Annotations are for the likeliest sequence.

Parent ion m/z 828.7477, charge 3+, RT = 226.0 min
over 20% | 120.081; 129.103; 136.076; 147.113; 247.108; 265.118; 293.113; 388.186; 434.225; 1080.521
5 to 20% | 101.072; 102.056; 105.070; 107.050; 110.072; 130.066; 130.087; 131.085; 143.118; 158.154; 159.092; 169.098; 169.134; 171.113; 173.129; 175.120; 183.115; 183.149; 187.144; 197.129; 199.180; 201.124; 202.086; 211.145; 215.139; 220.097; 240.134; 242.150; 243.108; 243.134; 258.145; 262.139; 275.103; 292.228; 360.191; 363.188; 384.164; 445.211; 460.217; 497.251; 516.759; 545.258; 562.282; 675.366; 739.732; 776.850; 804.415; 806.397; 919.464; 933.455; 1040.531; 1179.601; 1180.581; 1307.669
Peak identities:
y1 +K	147.113
y2 +D	262.139
y3 +T	363.188
y4 +A	434.225
y5 +Q	562.282
y6 +L	675.366
y7 +E	804.415
y8 +E	933.455
y9 +F	1080.521
y10 +V	1179.601
b2 +EY	293.113
y1-H2O	129.103
y1-NH3	130.087
y5-NH3	545.258
b2-H2O	275.103
b3-H2O	388.186
b4-H2O	445.211
a1	102.056
a2	265.118
int. LG-CO	143.118
int. LG	171.113
int. TL-CO	187.144
int. TL-H2O	197.129
int. TL	215.139
int. EK-H2O	240.134
int. LQ	242.150
int. GAN	243.108
int. LE	243.134
int. EK	258.145
imm(Q)	101.072
imm(F)	120.081
imm(Y)	136.076
imm(W)	159.092
Likeliest peptide: EYLGANWTLEKVFEELQATDK, probability 99%
PTMs: none; Molecular formula: C113H170N26O37; Precursor mass error: -0.3 ppm; Organism: Homo sapiens; Precursor neutral mass: 2483.221 Da; Order not fixed by the main ion series: E1-Y2, L3-K11

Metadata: Taxonomy: Homo sapiens. Sample details: material: peripheral blood mononuclear cells; treatment: inflammatory stimulation; extract: nuclear proteins; method: Q Exactive LC-MS/MS. Digestion protease: trypsin. The method of fragmentation was HCD.